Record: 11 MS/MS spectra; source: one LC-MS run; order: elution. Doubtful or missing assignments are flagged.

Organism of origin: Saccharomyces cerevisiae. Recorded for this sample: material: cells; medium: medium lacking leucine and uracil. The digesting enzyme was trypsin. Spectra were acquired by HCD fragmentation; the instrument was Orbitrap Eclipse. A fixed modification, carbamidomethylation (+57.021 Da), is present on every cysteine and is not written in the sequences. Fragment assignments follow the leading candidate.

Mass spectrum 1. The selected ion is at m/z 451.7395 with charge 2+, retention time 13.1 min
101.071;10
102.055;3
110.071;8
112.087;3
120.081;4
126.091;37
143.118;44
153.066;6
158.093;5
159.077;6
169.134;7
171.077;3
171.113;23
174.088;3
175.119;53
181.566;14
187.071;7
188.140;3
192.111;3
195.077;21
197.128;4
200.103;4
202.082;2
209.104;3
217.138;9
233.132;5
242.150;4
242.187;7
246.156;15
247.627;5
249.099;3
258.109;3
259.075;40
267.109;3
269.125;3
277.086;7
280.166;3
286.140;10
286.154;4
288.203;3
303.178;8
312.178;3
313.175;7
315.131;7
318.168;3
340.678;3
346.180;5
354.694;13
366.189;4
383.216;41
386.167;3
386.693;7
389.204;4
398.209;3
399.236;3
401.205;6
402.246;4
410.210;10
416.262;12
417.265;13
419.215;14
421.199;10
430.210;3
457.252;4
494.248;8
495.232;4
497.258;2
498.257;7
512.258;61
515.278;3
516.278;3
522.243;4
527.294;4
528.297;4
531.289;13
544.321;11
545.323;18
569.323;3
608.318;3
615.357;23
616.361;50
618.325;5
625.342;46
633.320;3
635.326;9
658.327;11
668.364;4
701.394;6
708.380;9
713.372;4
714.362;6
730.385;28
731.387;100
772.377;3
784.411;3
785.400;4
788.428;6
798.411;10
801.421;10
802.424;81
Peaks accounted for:
immonium E	102.06
immonium R-NH3	112.09
immonium K(ac)-NH3	126.09
immonium K(ac)	143.12
y1-NH3+	158.09
a2+	174.09
y1+	175.12
b2+	202.08
y2+	288.20
y3+	402.25
y4+	531.29
y5+	701.39
y6+	788.43
Peptide: NSK(ac)ENLR (strong)
Likely interfering peptide: VADAQIQR [z=2] - b2+ 171.11, b3+ 286.14, y2+ 303.18, y3+ 416.26, y4+ 544.32, y5+ 615.36, y6+ 730.39, y7+ 801.42

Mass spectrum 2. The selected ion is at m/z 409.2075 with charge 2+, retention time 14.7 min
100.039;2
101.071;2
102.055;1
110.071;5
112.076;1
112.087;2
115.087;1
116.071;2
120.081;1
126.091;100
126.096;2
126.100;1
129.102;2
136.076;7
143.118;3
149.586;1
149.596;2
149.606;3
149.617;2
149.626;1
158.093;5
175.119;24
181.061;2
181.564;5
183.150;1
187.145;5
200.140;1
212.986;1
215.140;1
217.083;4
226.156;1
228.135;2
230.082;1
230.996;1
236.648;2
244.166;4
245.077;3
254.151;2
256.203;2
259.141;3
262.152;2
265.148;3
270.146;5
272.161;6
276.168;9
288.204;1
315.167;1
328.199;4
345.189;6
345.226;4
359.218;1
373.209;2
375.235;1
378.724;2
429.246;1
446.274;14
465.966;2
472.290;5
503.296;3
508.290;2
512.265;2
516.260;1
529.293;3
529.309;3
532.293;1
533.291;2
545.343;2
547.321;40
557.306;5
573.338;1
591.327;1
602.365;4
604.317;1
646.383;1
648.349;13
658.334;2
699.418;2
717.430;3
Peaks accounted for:
immonium E	102.06
immonium R-NH3	112.09
y1-NH3+	158.09
y1+	175.12
a2+	217.08
y4-NH3++	228.14
y4++	236.65
b2+	245.08
y2+	262.15
y3+	375.24
y4+	472.29
y5+	573.34
Peptide: DETPISR (moderate)

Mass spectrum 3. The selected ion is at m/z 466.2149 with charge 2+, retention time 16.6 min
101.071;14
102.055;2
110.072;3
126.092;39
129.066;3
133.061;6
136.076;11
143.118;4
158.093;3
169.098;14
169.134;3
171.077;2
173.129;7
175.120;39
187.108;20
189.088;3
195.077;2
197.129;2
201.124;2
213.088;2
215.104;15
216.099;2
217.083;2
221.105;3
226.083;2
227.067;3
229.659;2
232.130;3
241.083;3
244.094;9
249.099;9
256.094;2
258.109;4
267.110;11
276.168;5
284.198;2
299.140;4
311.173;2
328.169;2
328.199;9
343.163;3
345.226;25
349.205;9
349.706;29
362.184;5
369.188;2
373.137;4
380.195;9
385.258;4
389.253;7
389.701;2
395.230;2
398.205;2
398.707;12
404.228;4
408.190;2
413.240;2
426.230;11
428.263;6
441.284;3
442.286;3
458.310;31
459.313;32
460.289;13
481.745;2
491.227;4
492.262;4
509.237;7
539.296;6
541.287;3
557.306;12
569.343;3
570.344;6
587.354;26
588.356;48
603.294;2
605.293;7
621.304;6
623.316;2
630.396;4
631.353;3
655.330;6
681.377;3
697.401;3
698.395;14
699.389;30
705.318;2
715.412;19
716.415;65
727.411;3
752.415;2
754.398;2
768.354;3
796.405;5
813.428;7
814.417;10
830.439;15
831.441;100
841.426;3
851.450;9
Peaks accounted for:
immonium E	102.06
immonium Y	136.08
y1-NH3+	158.09
y1+	175.12
a2+	299.14
y5+	605.29
y6+	768.35
Peptide: YYSDEVR (very weak)
Likely interfering peptide: GASLSEPVNHASAR [z=3] - b2+ 129.07, b3+ 216.10, y4+ 404.23, y5+ 541.29, y6+ 655.33, y7+ 754.40, y8+ 851.45

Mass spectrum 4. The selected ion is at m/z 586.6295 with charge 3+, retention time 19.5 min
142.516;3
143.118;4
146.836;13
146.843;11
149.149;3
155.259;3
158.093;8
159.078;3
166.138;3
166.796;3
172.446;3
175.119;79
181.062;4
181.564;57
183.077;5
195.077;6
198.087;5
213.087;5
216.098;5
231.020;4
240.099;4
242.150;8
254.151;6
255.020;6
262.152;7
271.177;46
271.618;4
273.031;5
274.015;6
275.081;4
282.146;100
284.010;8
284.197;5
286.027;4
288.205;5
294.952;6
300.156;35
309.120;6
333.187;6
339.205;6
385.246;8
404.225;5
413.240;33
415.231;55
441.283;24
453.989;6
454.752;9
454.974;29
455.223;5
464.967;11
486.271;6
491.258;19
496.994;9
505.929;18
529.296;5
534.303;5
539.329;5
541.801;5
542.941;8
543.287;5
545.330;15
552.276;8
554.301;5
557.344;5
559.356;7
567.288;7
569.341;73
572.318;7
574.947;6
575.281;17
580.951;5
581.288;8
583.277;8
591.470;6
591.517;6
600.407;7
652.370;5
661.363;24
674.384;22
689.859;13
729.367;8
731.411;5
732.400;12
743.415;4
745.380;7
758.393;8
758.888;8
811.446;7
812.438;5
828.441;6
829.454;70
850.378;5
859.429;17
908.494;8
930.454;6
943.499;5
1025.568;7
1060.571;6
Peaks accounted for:
immonium K(ac)	143.12
y1-NH3+	158.09
y1+	175.12
y4-H2O++	271.18
y7++	454.75
y12+++	505.93
y4+	559.36
y9-NH3++	567.29
precursor-NH3+++	580.95
precursor-NH3+++ 13C	581.29
y5+	674.38
y11++	689.86
y12++	758.39
y12++ 13C	758.89
y6+	811.45
b7+	850.38
y7+	908.49
Peptide: NQHLDQNPHDLTK(ac)R (moderate)

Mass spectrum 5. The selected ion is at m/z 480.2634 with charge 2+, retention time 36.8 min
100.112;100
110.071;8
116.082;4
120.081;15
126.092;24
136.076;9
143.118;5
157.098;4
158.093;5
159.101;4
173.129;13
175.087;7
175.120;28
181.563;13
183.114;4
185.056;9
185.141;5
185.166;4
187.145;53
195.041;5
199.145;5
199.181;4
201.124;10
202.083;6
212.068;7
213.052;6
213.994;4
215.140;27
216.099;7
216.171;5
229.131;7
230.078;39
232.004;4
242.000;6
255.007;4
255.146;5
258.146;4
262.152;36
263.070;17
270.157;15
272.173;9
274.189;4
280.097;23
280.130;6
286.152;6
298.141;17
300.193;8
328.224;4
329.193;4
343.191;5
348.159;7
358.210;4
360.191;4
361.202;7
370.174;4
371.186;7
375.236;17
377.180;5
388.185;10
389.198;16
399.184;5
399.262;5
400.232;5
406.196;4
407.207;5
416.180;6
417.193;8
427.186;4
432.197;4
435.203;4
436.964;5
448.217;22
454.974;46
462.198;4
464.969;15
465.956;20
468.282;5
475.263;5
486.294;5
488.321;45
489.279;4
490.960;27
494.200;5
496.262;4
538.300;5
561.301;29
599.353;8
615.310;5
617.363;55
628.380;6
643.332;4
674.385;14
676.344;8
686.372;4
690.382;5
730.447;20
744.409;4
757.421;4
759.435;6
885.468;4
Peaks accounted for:
y1-NH3+	158.09
y1+	175.12
a2+	202.08
b2-H2O+	212.07
b2-NH3+	213.05
b2+	230.08
y2+	274.19
y3-NH3+	358.21
y3+	375.24
y4+	488.32
y5-H2O+	599.35
y5+	617.36
y6+	730.45
Peptide: DNIEITVR (strong)

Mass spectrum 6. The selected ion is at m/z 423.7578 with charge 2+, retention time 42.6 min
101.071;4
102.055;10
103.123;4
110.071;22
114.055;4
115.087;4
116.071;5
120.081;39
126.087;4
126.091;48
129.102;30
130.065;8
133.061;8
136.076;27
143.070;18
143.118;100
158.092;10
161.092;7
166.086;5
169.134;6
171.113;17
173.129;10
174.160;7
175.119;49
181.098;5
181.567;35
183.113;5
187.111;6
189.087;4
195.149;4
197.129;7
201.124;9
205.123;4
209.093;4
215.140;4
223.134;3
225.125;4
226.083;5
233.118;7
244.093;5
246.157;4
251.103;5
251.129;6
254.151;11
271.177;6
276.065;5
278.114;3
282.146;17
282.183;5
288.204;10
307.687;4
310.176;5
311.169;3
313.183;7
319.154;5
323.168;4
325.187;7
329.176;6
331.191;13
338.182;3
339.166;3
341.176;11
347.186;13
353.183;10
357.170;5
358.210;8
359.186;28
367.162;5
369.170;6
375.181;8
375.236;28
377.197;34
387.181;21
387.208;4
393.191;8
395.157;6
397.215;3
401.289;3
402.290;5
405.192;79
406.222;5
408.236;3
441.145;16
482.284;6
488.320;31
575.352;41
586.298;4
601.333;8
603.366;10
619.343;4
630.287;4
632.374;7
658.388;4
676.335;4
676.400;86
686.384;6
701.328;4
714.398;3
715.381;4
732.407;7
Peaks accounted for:
immonium K(ac)-NH3	126.09
a1+	143.12
y1-NH3+	158.09
y1+	175.12
y3-NH3+	358.21
y3+	375.24
y4+	488.32
y6-H2O+	658.39
y6+	676.40
Peptide: K(ac)STITVR (weak); else K(ac)TSITVR (very weak)
These differ by one swap of neighbours.

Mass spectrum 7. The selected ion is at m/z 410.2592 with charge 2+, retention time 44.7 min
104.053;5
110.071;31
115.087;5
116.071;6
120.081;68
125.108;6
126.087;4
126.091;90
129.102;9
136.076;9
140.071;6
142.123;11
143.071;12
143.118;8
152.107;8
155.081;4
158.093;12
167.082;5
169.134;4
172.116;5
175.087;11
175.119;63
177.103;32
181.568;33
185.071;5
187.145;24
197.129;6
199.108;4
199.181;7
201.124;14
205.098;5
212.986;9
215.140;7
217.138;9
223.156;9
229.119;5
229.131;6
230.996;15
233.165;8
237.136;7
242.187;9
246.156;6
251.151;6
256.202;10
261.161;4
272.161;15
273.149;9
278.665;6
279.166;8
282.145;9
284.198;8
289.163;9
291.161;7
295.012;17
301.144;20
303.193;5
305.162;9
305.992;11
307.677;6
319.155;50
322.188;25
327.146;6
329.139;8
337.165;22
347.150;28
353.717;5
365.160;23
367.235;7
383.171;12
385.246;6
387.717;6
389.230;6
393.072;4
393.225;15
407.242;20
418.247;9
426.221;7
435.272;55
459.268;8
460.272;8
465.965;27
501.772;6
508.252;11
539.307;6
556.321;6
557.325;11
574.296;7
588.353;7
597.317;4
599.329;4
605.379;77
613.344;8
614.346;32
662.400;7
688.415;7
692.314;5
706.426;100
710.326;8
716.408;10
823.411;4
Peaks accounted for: nothing assigned
Peptide: no reliable match

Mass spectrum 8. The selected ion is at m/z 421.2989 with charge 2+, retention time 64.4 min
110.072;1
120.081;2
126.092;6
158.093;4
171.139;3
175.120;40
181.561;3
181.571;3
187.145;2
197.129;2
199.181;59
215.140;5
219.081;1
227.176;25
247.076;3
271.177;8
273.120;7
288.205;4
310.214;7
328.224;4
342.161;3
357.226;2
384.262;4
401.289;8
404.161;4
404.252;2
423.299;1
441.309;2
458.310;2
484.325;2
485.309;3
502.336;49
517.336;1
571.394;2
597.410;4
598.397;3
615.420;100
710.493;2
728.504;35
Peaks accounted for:
y1-NH3+	158.09
y1+	175.12
internal-IT-CO	187.15
internal-IT-H2O	197.13
a2+	199.18
internal-IT	215.14
b2+	227.18
y2-NH3+	271.18
y2+	288.21
internal-LIT-H2O	310.21
internal-LIT	328.22
y3-NH3+	384.26
y3+	401.29
b4-H2O+	423.30
b4+	441.31
y4-H2O+	484.33
y4-NH3+	485.31
y4+	502.34
y5-H2O+	597.41
y5-NH3+	598.40
y5+	615.42
y6-H2O+	710.49
y6+	728.50
Peptide: ILITLIR (strong)

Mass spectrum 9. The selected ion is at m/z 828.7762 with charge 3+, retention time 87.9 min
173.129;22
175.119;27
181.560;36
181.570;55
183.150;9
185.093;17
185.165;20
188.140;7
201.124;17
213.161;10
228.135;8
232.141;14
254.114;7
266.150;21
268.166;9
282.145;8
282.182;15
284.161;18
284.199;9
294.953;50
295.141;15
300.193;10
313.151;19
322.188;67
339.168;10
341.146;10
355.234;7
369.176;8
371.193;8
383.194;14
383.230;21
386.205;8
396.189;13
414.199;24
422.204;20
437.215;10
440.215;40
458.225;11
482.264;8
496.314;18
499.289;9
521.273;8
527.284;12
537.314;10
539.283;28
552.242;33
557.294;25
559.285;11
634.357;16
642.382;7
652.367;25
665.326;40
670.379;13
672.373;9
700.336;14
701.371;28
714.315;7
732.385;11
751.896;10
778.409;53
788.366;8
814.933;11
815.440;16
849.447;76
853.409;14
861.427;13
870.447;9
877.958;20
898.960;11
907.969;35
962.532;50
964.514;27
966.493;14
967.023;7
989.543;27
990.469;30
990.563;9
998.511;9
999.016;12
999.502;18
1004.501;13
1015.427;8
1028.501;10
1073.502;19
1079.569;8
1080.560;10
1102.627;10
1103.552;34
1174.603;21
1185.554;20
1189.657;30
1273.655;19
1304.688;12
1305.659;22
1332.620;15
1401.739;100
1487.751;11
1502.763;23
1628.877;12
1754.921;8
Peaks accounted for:
y1+	175.12
a2+	185.17
b2+	213.16
b3-H2O+	282.18
b3+	300.19
y3-NH3+	386.21
y8++	559.29
y13++	814.93
y13++ 13C	815.44
y14-H2O++	870.45
b17-NH3++	964.51
y7+	1004.50
y9+	1174.60
y10+	1305.66
y13+	1628.88
Peptide: VISIQGEEPLIMGLYK(ac)MHVER (moderate); else VISIQEGEPLIMGLYK(ac)MHVER (very weak)
These differ by one swap of neighbours.

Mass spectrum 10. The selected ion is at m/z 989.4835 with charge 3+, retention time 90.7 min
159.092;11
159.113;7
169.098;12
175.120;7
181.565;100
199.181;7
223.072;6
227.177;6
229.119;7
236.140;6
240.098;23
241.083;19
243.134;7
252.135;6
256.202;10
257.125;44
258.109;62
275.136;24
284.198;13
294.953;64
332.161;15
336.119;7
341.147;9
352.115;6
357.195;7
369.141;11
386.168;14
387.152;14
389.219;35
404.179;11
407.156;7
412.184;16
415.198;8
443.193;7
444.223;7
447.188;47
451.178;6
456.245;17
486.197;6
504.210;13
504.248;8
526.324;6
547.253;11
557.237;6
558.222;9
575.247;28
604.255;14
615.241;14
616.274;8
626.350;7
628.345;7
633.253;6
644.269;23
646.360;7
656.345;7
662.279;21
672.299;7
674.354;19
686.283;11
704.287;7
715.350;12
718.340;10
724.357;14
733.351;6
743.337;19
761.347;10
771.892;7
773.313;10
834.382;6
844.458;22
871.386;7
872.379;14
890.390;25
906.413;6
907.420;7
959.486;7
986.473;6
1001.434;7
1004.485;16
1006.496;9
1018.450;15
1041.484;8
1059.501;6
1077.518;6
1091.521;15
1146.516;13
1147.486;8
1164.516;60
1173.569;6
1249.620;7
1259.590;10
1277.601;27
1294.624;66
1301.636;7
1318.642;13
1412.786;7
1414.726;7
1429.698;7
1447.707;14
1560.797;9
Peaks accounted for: nothing assigned
Peptide: no reliable match

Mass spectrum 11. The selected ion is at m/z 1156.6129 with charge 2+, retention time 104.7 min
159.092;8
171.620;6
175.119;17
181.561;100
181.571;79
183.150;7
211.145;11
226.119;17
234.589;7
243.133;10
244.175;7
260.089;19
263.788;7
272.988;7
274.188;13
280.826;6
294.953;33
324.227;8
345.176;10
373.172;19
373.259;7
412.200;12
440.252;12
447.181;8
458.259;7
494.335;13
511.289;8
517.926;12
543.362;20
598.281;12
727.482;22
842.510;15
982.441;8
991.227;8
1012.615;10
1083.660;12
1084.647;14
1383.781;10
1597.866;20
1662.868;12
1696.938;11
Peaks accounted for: nothing assigned
Peptide: unidentified